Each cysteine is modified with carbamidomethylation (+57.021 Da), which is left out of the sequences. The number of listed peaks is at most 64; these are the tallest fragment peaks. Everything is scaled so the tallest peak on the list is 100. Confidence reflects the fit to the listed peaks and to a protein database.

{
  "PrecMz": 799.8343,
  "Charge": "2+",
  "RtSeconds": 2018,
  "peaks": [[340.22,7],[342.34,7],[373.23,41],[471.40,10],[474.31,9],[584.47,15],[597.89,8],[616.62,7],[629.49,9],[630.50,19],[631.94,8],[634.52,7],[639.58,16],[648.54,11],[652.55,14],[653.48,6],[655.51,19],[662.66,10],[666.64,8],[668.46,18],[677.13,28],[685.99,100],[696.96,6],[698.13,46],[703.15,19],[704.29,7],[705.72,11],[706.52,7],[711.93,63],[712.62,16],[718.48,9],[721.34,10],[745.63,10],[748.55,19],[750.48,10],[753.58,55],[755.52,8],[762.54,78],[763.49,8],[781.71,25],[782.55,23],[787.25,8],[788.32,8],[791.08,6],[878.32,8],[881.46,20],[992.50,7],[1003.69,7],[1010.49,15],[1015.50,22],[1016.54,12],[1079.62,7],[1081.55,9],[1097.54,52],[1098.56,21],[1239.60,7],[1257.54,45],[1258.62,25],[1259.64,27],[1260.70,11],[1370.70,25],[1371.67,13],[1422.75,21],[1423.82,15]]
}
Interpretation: VEICSECHPFYTG
Assignment confidence: 99%
Monoisotopic mass: 1597.6541 Da
Cleavages seen: 11 of 12
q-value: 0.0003
From protein: Large ribosomal subunit protein bL31 (rpmE, Q03223)
Protein positions: 33-45
Precursor neutral mass: 1597.654 Da
Stretches of unproven order: P9-F10
Peaks accounted for: y3 at 340.22, b3 at 342.34, a4 at 474.31, y5 at 584.47, y10^2 at 629.49, b10^2 at 630.50, y11^2 at 685.99, b11^2 at 711.93, b6 at 718.48, y6 at 721.34, y12^2 at 750.48, b12-H2O^2 at 753.58, b12^2 at 762.54, prec-H2O^2 at 791.08, b7 at 878.32, y7 at 881.46, y8-H2O at 992.50, y8 at 1010.49, b8 at 1015.50, b8+i at 1016.54, y9-H2O at 1079.62, y9 at 1097.54, y9+i at 1098.56, y10-H2O at 1239.60, y10 at 1257.54, y10+i at 1258.62, b10 at 1259.64, b10+i at 1260.70, y11 at 1370.70, y11+i at 1371.67, b11 at 1422.75, b11+i at 1423.82

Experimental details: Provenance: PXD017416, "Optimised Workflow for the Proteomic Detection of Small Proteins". Species of origin: Bacillus subtilis subsp. subtilis str. 168. For digestion, trypsin was used. These are CID spectra. The fragment scans are low resolution (about ±0.5 m/z).